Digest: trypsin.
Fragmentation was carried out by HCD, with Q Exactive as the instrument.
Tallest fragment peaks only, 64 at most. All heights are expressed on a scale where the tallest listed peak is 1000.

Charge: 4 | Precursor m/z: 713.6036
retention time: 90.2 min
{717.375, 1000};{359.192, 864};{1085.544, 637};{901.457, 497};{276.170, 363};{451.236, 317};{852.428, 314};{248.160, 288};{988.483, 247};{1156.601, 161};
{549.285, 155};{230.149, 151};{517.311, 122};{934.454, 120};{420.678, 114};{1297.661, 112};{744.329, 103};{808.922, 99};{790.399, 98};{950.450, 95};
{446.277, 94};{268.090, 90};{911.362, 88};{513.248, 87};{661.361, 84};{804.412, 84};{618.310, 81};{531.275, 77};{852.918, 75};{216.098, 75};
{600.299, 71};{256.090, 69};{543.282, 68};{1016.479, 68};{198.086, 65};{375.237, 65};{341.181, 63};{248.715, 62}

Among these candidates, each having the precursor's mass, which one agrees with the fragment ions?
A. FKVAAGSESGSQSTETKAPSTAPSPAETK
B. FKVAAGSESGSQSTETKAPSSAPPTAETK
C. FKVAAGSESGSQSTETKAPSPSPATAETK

Answer: C (FKVAAGSESGSQSTETKAPSPSPATAETK).

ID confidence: high, 99%
Peaks accounted for: 198.086 is internal SQ-H2O, 216.098 is internal SQ, 230.149 is y2-H2O, 248.160 is y2, 276.170 is b2, 341.181 is internal PATA, 359.192 is y7^2, 375.237 is b3, 446.277 is b4, 451.236 is y9^2, 517.311 is b5, 531.275 is y5-H2O, 543.282 is y11^2, 549.285 is y5, 661.361 is b7, 717.375 is y7, 790.399 is b8, 804.412 is y8, 901.457 is y9, 934.454 is b10, 950.450 is y19-H2O^2, 988.483 is y10, 1085.544 is y11, 1156.601 is y12